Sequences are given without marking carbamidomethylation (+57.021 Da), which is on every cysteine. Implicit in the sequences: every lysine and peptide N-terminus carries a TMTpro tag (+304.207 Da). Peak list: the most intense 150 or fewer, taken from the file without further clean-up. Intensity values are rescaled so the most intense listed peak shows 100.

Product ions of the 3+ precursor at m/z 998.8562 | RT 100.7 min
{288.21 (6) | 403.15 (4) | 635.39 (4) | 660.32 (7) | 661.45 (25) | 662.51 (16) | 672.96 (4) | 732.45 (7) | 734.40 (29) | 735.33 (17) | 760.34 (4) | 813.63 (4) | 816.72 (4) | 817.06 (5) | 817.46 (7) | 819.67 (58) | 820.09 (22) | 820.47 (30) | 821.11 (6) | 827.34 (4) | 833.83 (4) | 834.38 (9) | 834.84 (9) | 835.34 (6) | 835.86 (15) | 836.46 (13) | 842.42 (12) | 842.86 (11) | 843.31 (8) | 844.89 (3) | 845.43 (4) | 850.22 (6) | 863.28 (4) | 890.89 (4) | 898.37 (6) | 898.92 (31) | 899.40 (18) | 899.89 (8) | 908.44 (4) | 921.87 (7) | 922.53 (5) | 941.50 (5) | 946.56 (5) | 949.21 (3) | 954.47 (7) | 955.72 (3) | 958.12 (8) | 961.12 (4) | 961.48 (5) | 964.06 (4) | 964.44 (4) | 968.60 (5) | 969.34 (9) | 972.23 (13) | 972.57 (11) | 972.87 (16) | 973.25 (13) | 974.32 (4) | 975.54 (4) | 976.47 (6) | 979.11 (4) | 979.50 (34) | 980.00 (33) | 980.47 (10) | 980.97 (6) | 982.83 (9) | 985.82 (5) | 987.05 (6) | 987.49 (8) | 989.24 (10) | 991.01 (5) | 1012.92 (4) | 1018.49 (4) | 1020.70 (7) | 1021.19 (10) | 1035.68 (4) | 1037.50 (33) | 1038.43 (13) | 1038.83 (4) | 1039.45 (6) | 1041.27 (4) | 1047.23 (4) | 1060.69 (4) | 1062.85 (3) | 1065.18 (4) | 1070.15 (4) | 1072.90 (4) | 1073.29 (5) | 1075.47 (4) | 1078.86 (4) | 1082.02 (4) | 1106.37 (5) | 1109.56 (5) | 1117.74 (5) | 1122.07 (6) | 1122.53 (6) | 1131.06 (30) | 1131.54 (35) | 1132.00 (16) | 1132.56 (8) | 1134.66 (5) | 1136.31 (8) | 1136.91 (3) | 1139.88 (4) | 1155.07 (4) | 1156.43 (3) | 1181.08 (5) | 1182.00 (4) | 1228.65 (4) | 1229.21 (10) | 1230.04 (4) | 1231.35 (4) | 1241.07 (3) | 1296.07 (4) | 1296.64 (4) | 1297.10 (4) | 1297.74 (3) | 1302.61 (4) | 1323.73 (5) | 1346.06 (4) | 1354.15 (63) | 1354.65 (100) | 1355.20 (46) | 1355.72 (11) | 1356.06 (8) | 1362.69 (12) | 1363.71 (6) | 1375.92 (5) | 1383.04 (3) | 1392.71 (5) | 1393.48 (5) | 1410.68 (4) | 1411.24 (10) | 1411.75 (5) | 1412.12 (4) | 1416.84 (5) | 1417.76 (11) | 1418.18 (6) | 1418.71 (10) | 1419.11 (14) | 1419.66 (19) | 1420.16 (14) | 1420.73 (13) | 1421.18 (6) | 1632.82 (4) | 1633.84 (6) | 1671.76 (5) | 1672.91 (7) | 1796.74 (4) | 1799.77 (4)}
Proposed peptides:
1. SNECLGTTRPVIPIDSTDFALDIR: 80%
Peak identities:
* 1354.65 = b(22)++
* 1131.54 = b(18)++
* 979.50 = b(15)++
* 1037.50 = y(9)
* 734.40 = y(6)
* 735.33 = y(6) isotope
* 1038.43 = y(9) isotope
* 836.46 = y(15)++
* 1362.69 = y(12)
* 1672.91 = y(15) isotope
* 288.21 = y(2)
* 1363.71 = y(12) isotope
* 1671.76 = y(15)
* 1323.73 = b(9)
* 635.39 = b(3)
* 908.44 = b(5)
* 1632.82 = b(12)
* 403.15 = y(3)

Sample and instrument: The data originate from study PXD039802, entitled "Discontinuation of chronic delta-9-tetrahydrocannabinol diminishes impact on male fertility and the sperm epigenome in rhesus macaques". Species of origin: Macaca mulatta. The sample: run type: fraction series; material: seminal fluid; mixed conditions: pre-THC, moderate THC, heavy THC and post-discontinuation samples plus pooled reference. Protein cleavage by trypsin. Mass spectrometer: Orbitrap Fusion. Fragment tolerance: 0.5 m/z.